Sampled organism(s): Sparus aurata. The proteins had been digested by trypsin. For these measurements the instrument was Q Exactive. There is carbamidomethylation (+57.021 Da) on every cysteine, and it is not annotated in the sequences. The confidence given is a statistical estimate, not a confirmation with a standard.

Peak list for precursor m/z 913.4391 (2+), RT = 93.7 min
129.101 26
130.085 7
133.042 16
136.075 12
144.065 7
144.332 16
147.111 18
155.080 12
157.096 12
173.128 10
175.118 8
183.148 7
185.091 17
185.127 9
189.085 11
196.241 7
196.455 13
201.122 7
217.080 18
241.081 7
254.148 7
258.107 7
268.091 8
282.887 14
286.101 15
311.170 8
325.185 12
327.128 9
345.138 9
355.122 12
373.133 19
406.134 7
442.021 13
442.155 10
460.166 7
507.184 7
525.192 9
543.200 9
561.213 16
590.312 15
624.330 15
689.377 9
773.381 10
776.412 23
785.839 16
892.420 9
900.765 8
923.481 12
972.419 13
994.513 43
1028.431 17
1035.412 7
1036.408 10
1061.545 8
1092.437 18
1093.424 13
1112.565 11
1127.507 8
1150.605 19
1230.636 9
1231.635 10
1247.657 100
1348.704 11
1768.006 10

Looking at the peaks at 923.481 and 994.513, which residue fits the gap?
Spacing 71.032 -> alanine (A), residue mass 71.037.

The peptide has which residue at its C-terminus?
Lysine (K)

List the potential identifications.
DTSSSTPGVAFSVDNTIK (prob. 90%)

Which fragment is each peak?
y12 = 1247.657, y9 = 994.513, y1-H2O = 129.101, y7 = 776.412, y11 = 1150.605, b4-H2O = 373.133, y1 = 147.111, b2 = 217.080, b6-H2O = 561.213, y5 = 590.312, b3-H2O = 286.101, y12^2+ = 624.330, int. PGVA = 325.185, int. PG = 155.080, int. GV = 157.096, y8 = 923.481, y13 = 1348.704, a2 = 189.085, y12-NH3 M+1 = 1231.635, y12-NH3 = 1230.636, y6 = 689.377, b5-H2O = 460.166, y1-NH3 = 130.085, int. PGV = 254.148

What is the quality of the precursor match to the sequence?
The mass error is -5.7 ppm, as the calculated m/z is 913.4443.